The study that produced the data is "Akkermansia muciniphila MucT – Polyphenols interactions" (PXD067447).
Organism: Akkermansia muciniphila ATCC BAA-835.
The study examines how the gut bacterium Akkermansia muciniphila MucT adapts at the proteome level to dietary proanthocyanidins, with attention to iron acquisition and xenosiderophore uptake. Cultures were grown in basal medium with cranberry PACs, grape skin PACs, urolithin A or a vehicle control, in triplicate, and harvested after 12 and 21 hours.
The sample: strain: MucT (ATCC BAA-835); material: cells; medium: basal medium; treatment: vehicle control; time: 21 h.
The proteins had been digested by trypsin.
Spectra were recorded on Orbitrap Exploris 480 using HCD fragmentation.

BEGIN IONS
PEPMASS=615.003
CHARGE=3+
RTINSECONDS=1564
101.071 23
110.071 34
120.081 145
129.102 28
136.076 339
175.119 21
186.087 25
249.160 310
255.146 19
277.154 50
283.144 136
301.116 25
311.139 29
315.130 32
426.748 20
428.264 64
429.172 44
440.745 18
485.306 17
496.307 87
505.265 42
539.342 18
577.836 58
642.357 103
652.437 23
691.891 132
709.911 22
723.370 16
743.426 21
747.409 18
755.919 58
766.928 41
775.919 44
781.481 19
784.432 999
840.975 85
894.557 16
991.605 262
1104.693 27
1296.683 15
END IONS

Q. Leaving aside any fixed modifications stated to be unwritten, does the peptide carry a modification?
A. No, nothing to report.

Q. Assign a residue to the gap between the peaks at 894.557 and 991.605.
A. Spacing 97.048 -> proline (P), residue mass 97.053.

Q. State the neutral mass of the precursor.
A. Result 1841.987 Da; calc: (m/z − 1.00728) × 3.

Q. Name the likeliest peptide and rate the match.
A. FYNGEQIPLELHKVR (confident)

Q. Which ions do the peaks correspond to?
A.
mz,ion
136.076,immonium Y
991.605,y8
120.081,immonium F
283.144,a2
496.307,y8++
429.172,int. NGEQ
766.928,y13++
110.071,immonium H
315.130,int. GEQ
311.139,b2
1104.693,y9
301.116,int. NGE
101.071,immonium Q
709.911,y12++
175.119,y1
539.342,y4
894.557,y7

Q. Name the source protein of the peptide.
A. Tryptophanase (Amuc_1995, B2UP35), residues 11 to 25.